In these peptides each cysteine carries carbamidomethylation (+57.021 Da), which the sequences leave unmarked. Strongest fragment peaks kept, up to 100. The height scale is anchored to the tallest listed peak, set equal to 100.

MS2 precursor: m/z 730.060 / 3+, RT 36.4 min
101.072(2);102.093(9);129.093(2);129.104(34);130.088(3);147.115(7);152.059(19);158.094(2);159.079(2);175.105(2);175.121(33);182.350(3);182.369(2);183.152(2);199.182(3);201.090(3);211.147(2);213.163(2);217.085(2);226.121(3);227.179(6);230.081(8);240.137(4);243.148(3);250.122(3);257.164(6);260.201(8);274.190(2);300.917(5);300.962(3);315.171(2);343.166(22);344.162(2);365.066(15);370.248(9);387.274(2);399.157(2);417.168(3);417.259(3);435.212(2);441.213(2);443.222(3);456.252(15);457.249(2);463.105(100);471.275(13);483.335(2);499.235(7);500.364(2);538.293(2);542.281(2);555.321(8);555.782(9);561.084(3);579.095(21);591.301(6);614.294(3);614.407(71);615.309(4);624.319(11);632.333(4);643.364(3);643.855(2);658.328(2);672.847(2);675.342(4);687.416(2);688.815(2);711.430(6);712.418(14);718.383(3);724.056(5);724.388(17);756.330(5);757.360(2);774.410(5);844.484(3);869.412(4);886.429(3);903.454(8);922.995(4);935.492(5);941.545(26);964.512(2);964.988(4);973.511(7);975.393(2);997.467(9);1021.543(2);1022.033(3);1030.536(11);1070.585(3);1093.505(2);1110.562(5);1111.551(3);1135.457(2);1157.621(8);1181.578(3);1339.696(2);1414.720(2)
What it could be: {"KNTTTEVEKSEPIVNEELK": "high"}
Modified residues: none; Formula: C93H158N24O36; Share of listed intensity explained: 34%; Protein: DUF1456 family protein (RAK27_14875, A0AAW9K6V1); Taxon: Carnobacterium maltaromaticum; Observed mass: 2187.158 Da; Residues the ladder does not order: T4-E6, I13-V14, N15-E17
Peak assignments: 129.104 y(1)-H2O, 130.088 y(1)-NH3, 147.115 y(1), 226.121 b(2)-NH3, 243.148 b(2), 260.201 y(2), 343.166 int. VNE, 443.222 b(8)-H2O^2+, 456.252 int. IVNE, 471.275 y(8)^2+, 615.309 y(5)-NH3, 624.319 b(11)^2+, 632.333 y(5), 643.364 y(11)^2+, 672.847 b(12)^2+, 675.342 b(6), 724.056 p-H2O^3+, 724.388 p-NH3^3+, 774.410 b(7), 844.484 y(7), 886.429 b(8)-NH3, 903.454 b(8), 922.995 y(16)^2+, 941.545 y(8), 964.512 y(17)-H2O^2+, 964.988 b(17)^2+, 973.511 y(17)^2+, 1021.543 b(18)^2+, 1022.033 y(18)-NH3^2+, 1030.536 y(18)^2+, 1070.585 y(9), 1157.621 y(10)

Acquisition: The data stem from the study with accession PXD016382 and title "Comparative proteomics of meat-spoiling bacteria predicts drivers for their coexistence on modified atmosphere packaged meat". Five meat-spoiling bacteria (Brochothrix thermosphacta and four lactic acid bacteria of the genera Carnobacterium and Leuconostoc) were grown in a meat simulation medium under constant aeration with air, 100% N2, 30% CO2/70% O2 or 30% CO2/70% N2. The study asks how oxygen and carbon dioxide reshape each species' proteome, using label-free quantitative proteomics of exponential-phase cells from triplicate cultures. Recorded for this sample: material: bacterial cells; medium: meat simulation medium; time: exponential growth phase. The enzyme used for digestion was trypsin. Acquired on Q Exactive HF-X with HCD.